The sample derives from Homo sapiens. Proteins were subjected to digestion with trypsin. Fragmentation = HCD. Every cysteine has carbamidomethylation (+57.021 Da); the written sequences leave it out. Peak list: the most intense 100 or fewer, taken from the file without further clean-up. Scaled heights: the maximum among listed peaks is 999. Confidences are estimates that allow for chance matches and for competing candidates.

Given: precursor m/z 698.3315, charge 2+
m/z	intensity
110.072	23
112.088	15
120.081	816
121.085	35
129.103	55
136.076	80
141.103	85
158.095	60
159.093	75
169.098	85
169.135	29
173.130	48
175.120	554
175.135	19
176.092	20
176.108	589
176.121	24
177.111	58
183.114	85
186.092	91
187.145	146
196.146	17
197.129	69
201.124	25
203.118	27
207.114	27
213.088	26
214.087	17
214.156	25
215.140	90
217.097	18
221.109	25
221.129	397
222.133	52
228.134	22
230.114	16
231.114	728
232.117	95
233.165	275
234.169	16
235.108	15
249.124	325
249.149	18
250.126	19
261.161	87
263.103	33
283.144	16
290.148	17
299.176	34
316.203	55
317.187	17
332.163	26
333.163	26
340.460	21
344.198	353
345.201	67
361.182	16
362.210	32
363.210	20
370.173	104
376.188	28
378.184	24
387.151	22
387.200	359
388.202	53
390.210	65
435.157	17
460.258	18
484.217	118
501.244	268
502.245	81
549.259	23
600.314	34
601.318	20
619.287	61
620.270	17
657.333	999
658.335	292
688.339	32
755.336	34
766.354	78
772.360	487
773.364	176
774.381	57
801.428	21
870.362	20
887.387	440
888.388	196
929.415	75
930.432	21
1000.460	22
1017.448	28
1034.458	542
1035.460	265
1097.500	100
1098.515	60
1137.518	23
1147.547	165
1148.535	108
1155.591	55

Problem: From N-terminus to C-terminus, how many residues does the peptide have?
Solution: It has 12 residues.

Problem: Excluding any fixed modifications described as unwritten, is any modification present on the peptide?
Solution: Yes. On the peptide: deamidation on N6.

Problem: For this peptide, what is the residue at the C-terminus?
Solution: Arginine (R).

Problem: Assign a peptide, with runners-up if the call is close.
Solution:
1. FTIFDN[Deamidated]GVNPDR, 0.99

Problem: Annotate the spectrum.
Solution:
R-NH3 immonium 112.088
F immonium 120.081
F immonium isotope 121.085
y(1)-NH3 158.095
y(1) 175.120
internal TI-CO 187.145
internal TI-H2O 197.129
internal PD 213.088
internal TI 215.140
a(2) 221.129
a(2) isotope 222.133
b(2)-H2O 231.114
b(2)-H2O isotope 232.117
internal IF-CO 233.165
internal IF-CO isotope 234.169
internal FD-CO 235.108
b(2) 249.124
b(2) isotope 250.126
internal IF 261.161
internal FD 263.103
y(2) 290.148
b(3)-H2O 344.198
b(3)-H2O isotope 345.201
b(3) 362.210
y(3)-NH3 370.173
internal IFD 376.188
internal DN[Deamidated]GV 387.151
y(3) 387.200
y(3) isotope 388.202
y(4)-NH3 484.217
y(4) 501.244
y(4) isotope 502.245
y(5) 600.314
y(5) isotope 601.318
y(6) 657.333
y(6) isotope 658.335
y(7)-NH3 755.336
y(7) 772.360
y(7) isotope 773.364
y(8)-NH3 870.362
y(8) 887.387
y(8) isotope 888.388
y(9) 1034.458
y(9) isotope 1035.460
y(10) 1147.547

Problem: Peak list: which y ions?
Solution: y1, y2, y3, y4, y5, y6, y7, y8, y9 and y10.